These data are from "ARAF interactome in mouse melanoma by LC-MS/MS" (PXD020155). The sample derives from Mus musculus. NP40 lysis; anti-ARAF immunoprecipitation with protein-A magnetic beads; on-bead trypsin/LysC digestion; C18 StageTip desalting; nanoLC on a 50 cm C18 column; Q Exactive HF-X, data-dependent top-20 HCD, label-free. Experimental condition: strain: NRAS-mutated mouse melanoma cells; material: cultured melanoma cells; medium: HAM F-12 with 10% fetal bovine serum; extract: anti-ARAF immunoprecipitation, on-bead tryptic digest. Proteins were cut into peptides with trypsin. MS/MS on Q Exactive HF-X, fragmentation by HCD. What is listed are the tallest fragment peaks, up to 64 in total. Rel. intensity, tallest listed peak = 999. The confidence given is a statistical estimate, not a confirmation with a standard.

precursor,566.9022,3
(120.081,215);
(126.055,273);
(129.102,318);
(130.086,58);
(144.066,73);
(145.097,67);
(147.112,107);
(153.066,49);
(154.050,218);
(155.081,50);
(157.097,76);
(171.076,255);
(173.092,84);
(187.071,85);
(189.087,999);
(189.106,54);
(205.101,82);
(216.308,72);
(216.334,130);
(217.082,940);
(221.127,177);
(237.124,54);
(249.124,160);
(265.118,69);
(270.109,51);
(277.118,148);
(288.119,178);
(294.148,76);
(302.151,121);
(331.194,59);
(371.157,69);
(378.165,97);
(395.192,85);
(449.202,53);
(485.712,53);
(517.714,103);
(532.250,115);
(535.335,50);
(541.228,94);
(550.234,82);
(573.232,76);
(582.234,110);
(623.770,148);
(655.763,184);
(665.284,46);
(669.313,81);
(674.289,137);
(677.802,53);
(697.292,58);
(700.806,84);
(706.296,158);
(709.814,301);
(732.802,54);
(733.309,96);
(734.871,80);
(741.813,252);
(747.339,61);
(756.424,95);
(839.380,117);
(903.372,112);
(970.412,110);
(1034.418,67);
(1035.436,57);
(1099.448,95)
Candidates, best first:
#1 SEATFEMSM[Oxidation]HHTM[Oxidation]K (very likely)
#2 SEATFEM[Oxidation]SMHHTM[Oxidation]K (long shot)
These differ only in where the modification sits.
Modified residues: oxidation on M9 and oxidation on M13 | Elemental formula: C69H107N19O25S3 | Explained intensity: 73% | Cleavages seen: 11 of 13 | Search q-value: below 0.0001
Fragment annotation (top candidate):
(120.081,215) [immonium F];
(126.055,273) [unassigned];
(129.102,318) [y1-H2O];
(130.086,58) [y1-NH3];
(144.066,73) [unassigned];
(145.097,67) [int. AT-CO];
(147.112,107) [y1];
(153.066,49) [unassigned];
(154.050,218) [unassigned];
(155.081,50) [int. AT-H2O];
(157.097,76) [unassigned];
(171.076,255) [unassigned];
(173.092,84) [int. AT];
(187.071,85) [unassigned];
(189.087,999) [a2];
(189.106,54) [unassigned];
(205.101,82) [unassigned];
(216.308,72) [unassigned];
(216.334,130) [unassigned];
(217.082,940) [b2];
(221.127,177) [int. TF-CO];
(237.124,54) [unassigned];
(249.124,160) [int. TF];
(265.118,69) [unassigned];
(270.109,51) [b3-H2O];
(277.118,148) [y2-NH3];
(288.119,178) [b3];
(294.148,76) [y2];
(302.151,121) [unassigned];
(331.194,59) [y3-CH4SO];
(371.157,69) [b4-H2O];
(378.165,97) [y3-NH3];
(395.192,85) [y3];
(449.202,53) [int. EATF];
(485.712,53) [y8-CH4SO²⁺];
(517.714,103) [y8²⁺];
(532.250,115) [y4];
(535.335,50) [unassigned];
(541.228,94) [unassigned];
(550.234,82) [y9-CH4SO²⁺];
(573.232,76) [y9-H2O²⁺];
(582.234,110) [y9²⁺];
(623.770,148) [y10-CH4SO²⁺];
(655.763,184) [y10²⁺];
(665.284,46) [b6];
(669.313,81) [y5];
(674.289,137) [y11-CH4SO²⁺];
(677.802,53) [unassigned];
(697.292,58) [y11-H2O²⁺];
(700.806,84) [unassigned];
(706.296,158) [y11²⁺];
(709.814,301) [y12-CH4SO²⁺];
(732.802,54) [y12-H2O²⁺];
(733.309,96) [y12-NH3²⁺];
(734.871,80) [unassigned];
(741.813,252) [y12²⁺];
(747.339,61) [unassigned];
(756.424,95) [unassigned];
(839.380,117) [y7-CH4SO];
(903.372,112) [y7];
(970.412,110) [unassigned];
(1034.418,67) [y8];
(1035.436,57) [unassigned];
(1099.448,95) [unassigned]